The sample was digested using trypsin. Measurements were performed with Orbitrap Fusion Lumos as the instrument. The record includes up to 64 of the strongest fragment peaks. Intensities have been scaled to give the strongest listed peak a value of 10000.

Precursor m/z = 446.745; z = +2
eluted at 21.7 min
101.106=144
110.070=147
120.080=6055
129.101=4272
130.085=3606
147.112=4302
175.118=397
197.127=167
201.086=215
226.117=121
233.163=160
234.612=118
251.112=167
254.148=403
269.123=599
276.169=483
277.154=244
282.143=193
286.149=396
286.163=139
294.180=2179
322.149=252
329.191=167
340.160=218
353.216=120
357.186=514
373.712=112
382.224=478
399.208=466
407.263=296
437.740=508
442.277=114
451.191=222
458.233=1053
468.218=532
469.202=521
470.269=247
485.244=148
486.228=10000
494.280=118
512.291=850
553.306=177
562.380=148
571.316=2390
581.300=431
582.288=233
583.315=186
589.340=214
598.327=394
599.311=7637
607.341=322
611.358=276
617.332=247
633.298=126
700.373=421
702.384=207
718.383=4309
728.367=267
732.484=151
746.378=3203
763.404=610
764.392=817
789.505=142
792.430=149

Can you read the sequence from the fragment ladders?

Neutral mass 891.475 Da (precursor m/z 446.745, 2+).

y ladder (C-terminus first), start = water + proton (19.018):
y1 147.112: +128.094 = K
y2 294.180: +147.068 = F
y3 407.263: +113.083 = L/I
y5 607.341: +200.078 = perhaps A + E (order unknown)
End of the y ladder to MH+: 285.14 = perhaps E + R, or V + W (order unknown)

b-ion series, N-terminus onward, starting at 1.007 (a proton):
b2 286.149: +285.142 = perhaps E + R, or V + W (order unknown)
b3 357.186: +71.037 = A
b4 486.228: +129.042 = E
b5 599.311: +113.083 = L/I
b6 746.378: +147.067 = F
Last b ion to whole peptide (MH+, less water): 128.09 = K

Combined: [gap 285.142]AELFK. These steps give only the mass of each gap. Each L may be isoleucine.

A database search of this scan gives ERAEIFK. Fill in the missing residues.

- ER: calculated 285.144, observed 285.142
Whole peptide: calculated 891.481 Da, measured 891.475.

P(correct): 0.99
Assignments: 101.106 [imm. K]; 120.080 [imm. F]; 129.101 [y1-H2O]; 130.085 [y1-NH3]; 147.112 [y1]; 201.086 [int(AE)]; 234.612 [b4-H2O++]; 269.123 [b2-NH3]; 276.169 [y2-H2O]; 277.154 [y2-NH3]; 286.149 [b2]; 294.180 [y2]; 329.191 [a3]; 340.160 [b3-NH3]; 357.186 [b3]; 373.712 [y6-NH3++]; 382.224 [y6++]; 407.263 [y3]; 437.740 [p-H2O++]; 458.233 [a4]; 468.218 [b4-H2O]; 469.202 [b4-NH3]; 470.269 [int(RAEI)]; 486.228 [b4]; 571.316 [a5]; 581.300 [b5-H2O]; 582.288 [b5-NH3]; 599.311 [b5]; 607.341 [y5]; 718.383 [a6]; 728.367 [b6-H2O]; 746.378 [b6]